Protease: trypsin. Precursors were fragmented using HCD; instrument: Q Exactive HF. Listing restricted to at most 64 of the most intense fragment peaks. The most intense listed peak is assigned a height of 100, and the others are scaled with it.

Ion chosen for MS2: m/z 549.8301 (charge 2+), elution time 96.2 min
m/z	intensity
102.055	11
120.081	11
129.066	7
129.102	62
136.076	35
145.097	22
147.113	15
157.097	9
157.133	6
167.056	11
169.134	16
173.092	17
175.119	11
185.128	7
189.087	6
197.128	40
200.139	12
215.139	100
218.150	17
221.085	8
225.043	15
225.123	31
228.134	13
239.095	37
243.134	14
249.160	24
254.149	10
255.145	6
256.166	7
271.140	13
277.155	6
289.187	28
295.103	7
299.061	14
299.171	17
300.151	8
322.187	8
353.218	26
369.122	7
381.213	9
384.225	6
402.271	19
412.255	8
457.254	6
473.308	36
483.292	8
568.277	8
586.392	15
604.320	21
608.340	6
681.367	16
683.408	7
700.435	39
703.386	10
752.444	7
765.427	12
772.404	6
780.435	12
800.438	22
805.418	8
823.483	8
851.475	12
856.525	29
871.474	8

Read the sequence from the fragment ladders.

With a charge of 2+, the precursor at m/z 549.8301 amounts to 1097.646 Da as a neutral molecule.

y ladder (C-terminus first), start = water + proton (19.018):
y1 147.113: +128.095 = K
y2 218.150: +71.037 = A
y3 289.187: +71.037 = A
y4 402.271: +113.084 = L/I
y5 473.308: +71.037 = A
y6 586.392: +113.084 = L/I
y7 700.435: +114.043 = N
y ion 856.525: +156.090 = a gap (could be R, or G + V, in either order)
How far from the last y ion to MH+? 242.13 = a gap (could be E + L/I, or K + N, in either order)

So far the sequence reads <gap 242.13><gap 156.090>NLALAAK, with masses in place of the unread parts. L = Leu or Ile.

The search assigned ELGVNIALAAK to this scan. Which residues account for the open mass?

The gap of 242.13 is EL, calculated 242.127.
The gap of 156.090 is GV, calculated 156.090.
The peptide's calculated mass is 1097.644 Da.

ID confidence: 0.99
Fragment assignments: 147.11 y1, 218.15 y2, 289.19 y3, 402.27 y4, 473.31 y5, 586.39 y6, 700.44 y7, 856.53 y9, 243.13 b2, 129.10 y1-H2O, 200.14 y2-H2O, 683.41 y7-NH3, 225.12 b2-H2O, 381.21 b4-H2O, 608.34 b6-H2O, 102.06 a1, 215.14 a2, 256.17 internal ALA, 271.14 internal GVN, 299.17 internal NIA, 384.23 internal LGVN, 412.26 internal NIAL